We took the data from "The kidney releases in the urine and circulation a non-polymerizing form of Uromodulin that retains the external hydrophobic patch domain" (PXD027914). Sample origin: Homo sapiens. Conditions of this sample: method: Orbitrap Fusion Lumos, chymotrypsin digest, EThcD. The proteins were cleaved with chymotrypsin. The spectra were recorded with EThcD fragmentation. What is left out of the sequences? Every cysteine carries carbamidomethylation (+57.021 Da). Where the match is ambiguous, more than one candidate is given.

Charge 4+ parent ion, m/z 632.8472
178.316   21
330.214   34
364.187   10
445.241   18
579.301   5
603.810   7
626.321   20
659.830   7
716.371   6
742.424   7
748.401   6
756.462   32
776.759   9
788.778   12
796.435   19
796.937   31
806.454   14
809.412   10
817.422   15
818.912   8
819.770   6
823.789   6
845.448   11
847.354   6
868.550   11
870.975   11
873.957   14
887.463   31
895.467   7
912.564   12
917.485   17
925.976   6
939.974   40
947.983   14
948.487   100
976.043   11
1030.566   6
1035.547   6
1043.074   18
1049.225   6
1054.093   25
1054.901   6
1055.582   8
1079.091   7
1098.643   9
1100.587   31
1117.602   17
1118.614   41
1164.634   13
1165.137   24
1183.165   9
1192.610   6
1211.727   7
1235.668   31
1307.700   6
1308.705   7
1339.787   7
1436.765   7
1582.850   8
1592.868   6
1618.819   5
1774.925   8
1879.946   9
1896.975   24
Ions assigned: y10++ 603.810, y13++ +WLQ 817.422, y14++ +R 895.467, z4 579.301, z11++ 659.830, z12++ +L 716.371, z13++ +W 809.412, z14++ +R 887.463, z17++ +VLV 1043.074, z18++ +D 1100.587, z19++ +K 1164.634, z19+++ 776.759, c3 +SPK 330.214, c4 +D 445.241, c7 +VLV 756.462, c8 +R 912.564, c9 +W 1098.643, c10 +L 1211.727, c11 +Q 1339.787, c13++ +GS 742.424, c14++ +Q 806.454, c15++ +E 870.975, c17++ +LP 976.043, c18++ +R 1054.093, c19++ +E 1118.614, c20+++ +K 788.778, z13+H 1618.819, z14+H 1774.925, b20-H2O++ 1165.137
Peptide: SPKDVLVRWLQGSQELPREKY, probability 99%
Modified residues: none | Molecular formula: C114H182N32O33 | Error: +2.0 ppm | Share of listed intensity explained: 46% | Cleavages seen: 15 of 20 | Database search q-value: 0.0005